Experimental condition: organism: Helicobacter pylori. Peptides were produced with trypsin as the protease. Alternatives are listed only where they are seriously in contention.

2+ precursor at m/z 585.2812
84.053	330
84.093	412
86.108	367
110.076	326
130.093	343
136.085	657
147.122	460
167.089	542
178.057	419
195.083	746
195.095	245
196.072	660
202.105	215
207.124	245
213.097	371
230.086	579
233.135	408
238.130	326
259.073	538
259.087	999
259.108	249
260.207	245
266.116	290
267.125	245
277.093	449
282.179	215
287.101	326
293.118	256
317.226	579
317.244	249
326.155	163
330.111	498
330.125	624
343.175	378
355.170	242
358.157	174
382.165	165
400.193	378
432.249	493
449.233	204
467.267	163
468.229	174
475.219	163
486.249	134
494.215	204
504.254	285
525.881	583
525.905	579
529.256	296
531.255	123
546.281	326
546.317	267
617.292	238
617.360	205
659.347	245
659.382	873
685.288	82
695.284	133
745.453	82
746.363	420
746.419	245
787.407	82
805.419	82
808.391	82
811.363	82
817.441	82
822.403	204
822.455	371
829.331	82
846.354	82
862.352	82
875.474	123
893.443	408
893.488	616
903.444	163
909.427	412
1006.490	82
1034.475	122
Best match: EM(ox)AYLNDGLK [secure, 99%]
Modifications: oxidation on M2
Calculated mass: 1168.5434 Da
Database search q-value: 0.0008
Order not fixed by the main ion series: E1-M2, L9-K10
What each peak is:
m/z 659.382: y6
m/z 893.488: y8
m/z 317.226: y3
m/z 259.073: b2-H2O
m/z 330.111: b3-H2O
m/z 432.249: y4
m/z 277.093: b2
m/z 400.193: internal LNDG
m/z 822.455: y7
m/z 130.093: y1-NH3
m/z 287.101: internal NDG
m/z 546.281: y5
m/z 529.256: y5-NH3
m/z 260.207: y2
m/z 875.474: y8-H2O
m/z 805.419: y7-NH3